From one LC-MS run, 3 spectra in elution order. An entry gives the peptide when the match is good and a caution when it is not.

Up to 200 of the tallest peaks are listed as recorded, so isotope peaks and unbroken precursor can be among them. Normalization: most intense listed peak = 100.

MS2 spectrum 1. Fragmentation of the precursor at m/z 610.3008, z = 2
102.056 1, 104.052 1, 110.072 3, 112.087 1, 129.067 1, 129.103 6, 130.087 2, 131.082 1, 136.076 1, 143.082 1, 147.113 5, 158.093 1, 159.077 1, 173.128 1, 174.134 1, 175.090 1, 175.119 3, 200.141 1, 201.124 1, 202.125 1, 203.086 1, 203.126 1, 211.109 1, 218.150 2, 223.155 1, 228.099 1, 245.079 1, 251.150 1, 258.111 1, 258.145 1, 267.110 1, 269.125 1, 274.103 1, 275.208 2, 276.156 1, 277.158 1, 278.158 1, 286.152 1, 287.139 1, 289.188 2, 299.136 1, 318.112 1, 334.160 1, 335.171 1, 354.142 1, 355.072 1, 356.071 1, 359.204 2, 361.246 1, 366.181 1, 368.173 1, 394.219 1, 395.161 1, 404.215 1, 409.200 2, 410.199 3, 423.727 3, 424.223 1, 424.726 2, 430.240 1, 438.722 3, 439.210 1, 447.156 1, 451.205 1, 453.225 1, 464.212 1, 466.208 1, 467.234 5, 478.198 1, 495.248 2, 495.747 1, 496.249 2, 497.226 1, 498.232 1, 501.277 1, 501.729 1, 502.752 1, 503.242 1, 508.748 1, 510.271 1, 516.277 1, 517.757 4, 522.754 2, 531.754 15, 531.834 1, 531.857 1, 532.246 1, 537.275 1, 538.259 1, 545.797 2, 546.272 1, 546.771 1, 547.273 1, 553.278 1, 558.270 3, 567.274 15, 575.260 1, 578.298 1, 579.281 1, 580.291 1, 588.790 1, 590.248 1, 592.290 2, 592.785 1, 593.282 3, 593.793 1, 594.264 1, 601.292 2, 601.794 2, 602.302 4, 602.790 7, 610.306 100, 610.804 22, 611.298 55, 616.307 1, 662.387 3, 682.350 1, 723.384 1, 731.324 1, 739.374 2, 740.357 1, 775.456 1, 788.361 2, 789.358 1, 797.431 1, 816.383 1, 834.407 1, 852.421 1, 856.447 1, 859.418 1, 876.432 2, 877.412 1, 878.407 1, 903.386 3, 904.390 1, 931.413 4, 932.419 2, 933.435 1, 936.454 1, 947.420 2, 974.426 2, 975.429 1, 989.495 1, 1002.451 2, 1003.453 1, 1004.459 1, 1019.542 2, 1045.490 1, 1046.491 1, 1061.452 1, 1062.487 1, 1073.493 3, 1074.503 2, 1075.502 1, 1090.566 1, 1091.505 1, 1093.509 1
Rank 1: MVHEGKEYAR
Certainty: 60%
Lower-ranked matches: n/a
Observed mass: 1218.587 Da
Marked peaks:
175.119  y1
110.072  H immonium
495.248  y8^2
601.292  prec-H2O^2
601.794  prec-H2O^2+i
974.426  b8
852.421  y7
495.747  y8^2+i
1045.490  b9
104.052  M immonium
975.429  b8+i
136.076  Y immonium
1046.491  b9+i
102.056  E immonium
989.495  y8
538.259  y4
723.384  y6
497.226  b4
112.087  R-NH3 immonium
834.407  y7-H2O
368.173  b3
158.093  y1-NH3

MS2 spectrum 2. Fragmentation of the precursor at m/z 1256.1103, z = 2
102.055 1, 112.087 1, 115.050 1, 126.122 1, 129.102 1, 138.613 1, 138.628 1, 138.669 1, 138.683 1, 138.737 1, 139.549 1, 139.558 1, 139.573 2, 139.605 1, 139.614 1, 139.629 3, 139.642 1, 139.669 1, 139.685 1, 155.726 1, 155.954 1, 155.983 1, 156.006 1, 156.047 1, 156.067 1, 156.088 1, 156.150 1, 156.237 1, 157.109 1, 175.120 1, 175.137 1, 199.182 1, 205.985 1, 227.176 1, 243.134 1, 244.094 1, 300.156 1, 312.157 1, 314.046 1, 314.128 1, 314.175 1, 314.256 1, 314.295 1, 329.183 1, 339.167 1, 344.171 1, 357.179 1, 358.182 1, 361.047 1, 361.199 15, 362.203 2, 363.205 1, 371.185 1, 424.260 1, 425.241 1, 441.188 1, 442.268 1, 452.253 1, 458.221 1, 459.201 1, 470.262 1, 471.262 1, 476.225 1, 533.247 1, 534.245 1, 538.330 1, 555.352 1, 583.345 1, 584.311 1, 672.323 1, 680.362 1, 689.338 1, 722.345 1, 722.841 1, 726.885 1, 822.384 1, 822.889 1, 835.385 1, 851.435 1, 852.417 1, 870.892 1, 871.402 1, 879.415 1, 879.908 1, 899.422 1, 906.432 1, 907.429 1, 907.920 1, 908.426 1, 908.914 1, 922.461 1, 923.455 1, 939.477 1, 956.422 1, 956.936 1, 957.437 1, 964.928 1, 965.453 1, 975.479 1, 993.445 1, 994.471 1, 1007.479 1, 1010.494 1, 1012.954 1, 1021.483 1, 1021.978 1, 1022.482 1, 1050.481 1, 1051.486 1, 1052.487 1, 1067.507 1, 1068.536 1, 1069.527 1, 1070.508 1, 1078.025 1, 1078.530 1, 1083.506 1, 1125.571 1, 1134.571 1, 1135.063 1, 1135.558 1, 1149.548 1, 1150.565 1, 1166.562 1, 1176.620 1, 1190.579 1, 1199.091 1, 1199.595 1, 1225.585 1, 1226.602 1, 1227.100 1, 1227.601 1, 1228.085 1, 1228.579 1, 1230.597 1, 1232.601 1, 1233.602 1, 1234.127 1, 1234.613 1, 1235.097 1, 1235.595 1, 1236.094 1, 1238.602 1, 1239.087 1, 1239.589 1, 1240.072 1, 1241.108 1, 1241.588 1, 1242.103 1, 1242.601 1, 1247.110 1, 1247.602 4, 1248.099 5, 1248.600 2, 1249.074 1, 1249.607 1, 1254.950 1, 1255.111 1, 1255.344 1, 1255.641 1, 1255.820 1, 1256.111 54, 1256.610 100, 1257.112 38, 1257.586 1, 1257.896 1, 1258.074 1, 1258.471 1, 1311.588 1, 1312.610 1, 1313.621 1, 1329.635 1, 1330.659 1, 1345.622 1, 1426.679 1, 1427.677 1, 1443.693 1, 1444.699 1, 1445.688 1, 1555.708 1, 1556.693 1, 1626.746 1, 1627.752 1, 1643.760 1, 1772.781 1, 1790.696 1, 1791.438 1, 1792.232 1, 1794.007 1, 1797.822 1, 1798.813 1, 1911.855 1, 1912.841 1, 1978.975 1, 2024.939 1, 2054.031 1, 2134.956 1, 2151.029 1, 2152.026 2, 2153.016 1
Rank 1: GGEIIINGNAENYVGSAYRGDWR
Certainty: 90%
Lower-ranked matches: n/a
Modifications: none
Calculated mass: 2510.1938 Da
Cleavages seen: 17 of 22
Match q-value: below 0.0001
Observed mass: 2510.206 Da
Order not shown by the fragments: A10-E11, Y13-V14, S16-A17, Y18-R19
Marked peaks:
1256.610  prec^2+i
1256.111  prec^2
1257.112  prec^2+2i
361.199  y2
1248.099  prec-NH3^2+i
1247.602  prec-NH3^2
362.203  y2+i
1248.600  prec-NH3^2+2i
2152.026  b21+i
2151.029  b21
1247.110  prec-H2O^2
1135.063  y20^2+i
357.179  b4
470.262  b5
175.120  y1
1134.571  y20^2
1050.481  y9-NH3
244.094  b3
2153.016  b21+2i
533.247  y4
1051.486  y9-NH3+i
1443.693  y12
907.920  y16^2
1135.558  y20^2+2i
329.183  a4
442.268  a5
908.426  y16^2+i
583.345  b6
1068.536  b11
1149.548  y10-NH3
1444.699  y12+i
344.171  y2-NH3
722.345  y12^2
1067.507  y9
1021.978  y18^2+i
458.221  y3-H2O
1078.530  y19^2+i
722.841  y12^2+i
1911.855  y17-NH3
1078.025  y19^2
1021.483  y18^2
471.262  b5+i
835.385  y6-NH3
1329.635  y11
672.323  y5-NH3
870.892  y15-NH3^2
112.087  R-NH3 immonium
906.432  y7-NH3
822.384  y14^2
157.109  y1-H2O
1312.610  y11-NH3
555.352  a6
1052.487  y9-NH3+2i
1199.595  y21^2+i
956.422  y17-NH3^2
822.889  y14^2+i
115.050  b2
358.182  b4+i
452.253  b5-H2O
339.167  b4-H2O
1190.579  y21-NH3^2
852.417  y6
922.461  b10-NH3
1313.621  y11-NH3+i
2024.939  y18-NH3
1627.752  y14-NH3+i
1555.708  y13-NH3
1978.975  b19
879.415  y15^2
1199.091  y21^2
680.362  b7-NH3
1125.571  y20-H2O^2
534.245  y4+i
363.205  y2+2i
459.201  y3-NH3
476.225  y3
199.182  int II-CO
851.435  b9-NH3
1626.746  y14-NH3
1010.494  y8
243.134  int EI
907.429  y7-NH3+i
1643.760  y14
227.176  int II
1022.482  y18^2+2i
102.055  E immonium
300.156  int GEI

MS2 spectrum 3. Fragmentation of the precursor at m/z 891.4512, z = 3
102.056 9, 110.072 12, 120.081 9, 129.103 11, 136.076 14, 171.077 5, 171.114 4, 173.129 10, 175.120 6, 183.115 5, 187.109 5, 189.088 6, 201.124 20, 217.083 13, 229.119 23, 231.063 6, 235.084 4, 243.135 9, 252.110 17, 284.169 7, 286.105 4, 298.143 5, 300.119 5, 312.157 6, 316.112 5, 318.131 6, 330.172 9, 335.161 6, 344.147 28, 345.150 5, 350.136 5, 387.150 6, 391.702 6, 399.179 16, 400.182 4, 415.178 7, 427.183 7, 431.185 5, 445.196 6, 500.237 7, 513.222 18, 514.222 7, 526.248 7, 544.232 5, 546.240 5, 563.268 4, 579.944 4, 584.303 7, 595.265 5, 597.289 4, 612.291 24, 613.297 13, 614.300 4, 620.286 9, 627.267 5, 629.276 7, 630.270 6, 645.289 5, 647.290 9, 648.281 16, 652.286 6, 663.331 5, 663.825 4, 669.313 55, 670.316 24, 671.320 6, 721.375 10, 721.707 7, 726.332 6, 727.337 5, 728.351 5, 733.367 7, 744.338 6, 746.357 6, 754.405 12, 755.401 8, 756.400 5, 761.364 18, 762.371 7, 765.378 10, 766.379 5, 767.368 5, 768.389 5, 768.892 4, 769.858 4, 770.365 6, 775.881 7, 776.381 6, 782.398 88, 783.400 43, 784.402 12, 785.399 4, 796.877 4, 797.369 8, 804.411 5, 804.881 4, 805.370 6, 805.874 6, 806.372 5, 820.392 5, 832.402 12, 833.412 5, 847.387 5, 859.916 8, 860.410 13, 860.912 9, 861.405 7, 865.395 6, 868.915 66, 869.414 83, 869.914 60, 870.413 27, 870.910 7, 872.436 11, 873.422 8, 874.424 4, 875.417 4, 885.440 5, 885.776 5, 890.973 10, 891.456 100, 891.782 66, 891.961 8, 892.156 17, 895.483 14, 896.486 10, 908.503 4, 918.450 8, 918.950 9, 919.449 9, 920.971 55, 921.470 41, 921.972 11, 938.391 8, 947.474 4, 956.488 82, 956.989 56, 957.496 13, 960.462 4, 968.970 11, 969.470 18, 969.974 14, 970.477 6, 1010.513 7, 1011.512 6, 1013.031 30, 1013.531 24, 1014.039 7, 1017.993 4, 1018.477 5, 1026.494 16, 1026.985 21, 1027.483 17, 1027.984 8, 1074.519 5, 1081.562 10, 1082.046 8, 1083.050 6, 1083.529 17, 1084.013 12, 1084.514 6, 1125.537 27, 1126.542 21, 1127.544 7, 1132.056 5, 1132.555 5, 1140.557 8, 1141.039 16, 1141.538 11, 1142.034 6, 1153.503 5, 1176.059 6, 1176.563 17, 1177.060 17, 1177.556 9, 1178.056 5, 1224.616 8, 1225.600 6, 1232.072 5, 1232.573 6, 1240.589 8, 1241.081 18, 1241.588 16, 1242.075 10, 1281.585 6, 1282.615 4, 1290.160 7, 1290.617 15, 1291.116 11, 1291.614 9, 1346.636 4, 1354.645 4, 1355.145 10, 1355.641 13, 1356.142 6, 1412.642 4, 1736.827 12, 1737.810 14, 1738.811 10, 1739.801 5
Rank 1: FDFTHIAPMTPEELAAVEREVNR
Certainty: 90%
Lower-ranked matches: n/a
Modifications: none
Calculated mass: 2671.3064 Da
Cleavages seen: 6 of 22
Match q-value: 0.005
Observed mass: 2671.332 Da
Order not shown by the fragments: F1-T4, M9-N22
Marked peaks:
956.488  y17^2
956.989  y17^2+i
920.971  y16^2
921.470  y16^2+i
1013.031  y18^2
1013.531  y18^2+i
761.364  b6
648.281  b5
957.496  y17^2+2i
110.072  H immonium
832.402  b7
872.436  y15^2
921.972  y16^2+2i
1081.562  y19^2
120.081  F immonium
102.056  E immonium
620.286  a5
1240.589  b11-H2O
1014.039  y18^2+2i
762.371  b6+i
733.367  a6
630.270  b5-H2O
175.120  y1
804.411  a7
885.776  prec-H2O^3+i
833.412  b7+i
885.440  prec-H2O^3
947.474  y17-H2O^2

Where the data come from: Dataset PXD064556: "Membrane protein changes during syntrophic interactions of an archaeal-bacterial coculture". Species in the dataset: Nitratidesulfovibrio vulgaris str. Hildenborough and Methanococcus maripaludis S2. Conditions of this sample: material: whole cells; medium: CCMA medium, anaerobic, 37 °C; time: stationary phase. The peptides come from proteins digested with trypsin. The fragmentation method was HCD, and the measurements were made on Orbitrap Exploris 480.